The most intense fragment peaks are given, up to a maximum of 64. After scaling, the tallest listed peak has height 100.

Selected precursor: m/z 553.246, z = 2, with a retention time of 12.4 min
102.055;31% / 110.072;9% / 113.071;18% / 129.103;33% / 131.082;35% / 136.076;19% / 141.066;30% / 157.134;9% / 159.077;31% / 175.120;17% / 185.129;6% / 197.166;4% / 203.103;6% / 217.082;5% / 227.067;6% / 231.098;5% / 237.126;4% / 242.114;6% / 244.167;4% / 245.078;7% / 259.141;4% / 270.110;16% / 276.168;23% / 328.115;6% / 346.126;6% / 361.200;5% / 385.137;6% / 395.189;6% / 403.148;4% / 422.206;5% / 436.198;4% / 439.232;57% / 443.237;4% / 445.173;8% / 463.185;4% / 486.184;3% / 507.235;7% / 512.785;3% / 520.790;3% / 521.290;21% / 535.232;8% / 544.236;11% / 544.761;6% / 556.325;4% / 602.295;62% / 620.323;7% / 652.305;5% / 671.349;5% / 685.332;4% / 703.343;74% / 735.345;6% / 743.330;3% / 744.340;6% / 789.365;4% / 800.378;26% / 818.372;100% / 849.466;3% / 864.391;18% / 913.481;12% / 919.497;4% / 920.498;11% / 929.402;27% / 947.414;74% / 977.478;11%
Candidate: GTEDTYYTR
Confidence in the match: 99%
Modifications: none
Bonds covered: 7 of 8
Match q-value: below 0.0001
Protein: Flagellar hook protein FlgE (flgE, Q72C41)
Neutral mass: 1104.477 Da
Order not shown by the fragments: G1-T2
Peaks accounted for: 818.372 (y6), 947.414 (y7), 703.343 (y5), 602.295 (y4), 439.232 (y3), 131.082 (a2), 102.055 (imm E), 159.077 (b2), 141.066 (b2-H2O), 929.402 (y7-H2O), 276.168 (y2), 136.076 (imm Y), 175.120 (y1), 270.110 (b3-H2O), 544.236 (precursor-H2O++), 245.078 (internal ED), 203.103 (internal TE-CO), 385.137 (b4-H2O), 346.126 (internal TED), 328.115 (internal TED-H2O), 227.067 (internal ED-H2O), 422.206 (y3-NH3), 231.098 (internal TE), 217.082 (internal DT), 259.141 (y2-NH3), 685.332 (y5-H2O), 403.148 (b4), 486.184 (b5-H2O)
Another precursor seems to contribute: KLEDLAGM(+15.99)GR [z=2] - 436.198 (y4), 507.235 (y5), 620.323 (y6), 735.345 (y7), 864.391 (y8), 977.478 (y9)

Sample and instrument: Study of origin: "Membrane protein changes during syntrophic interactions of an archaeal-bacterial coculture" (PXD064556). The study covers Nitratidesulfovibrio vulgaris str. Hildenborough and Methanococcus maripaludis S2. Sample details: material: whole cells; medium: CCMA medium, anaerobic, 37 °C; time: stationary phase. Digestion protease: trypsin. Mass spectrometer: Orbitrap Exploris 480. Fragmentation method: HCD.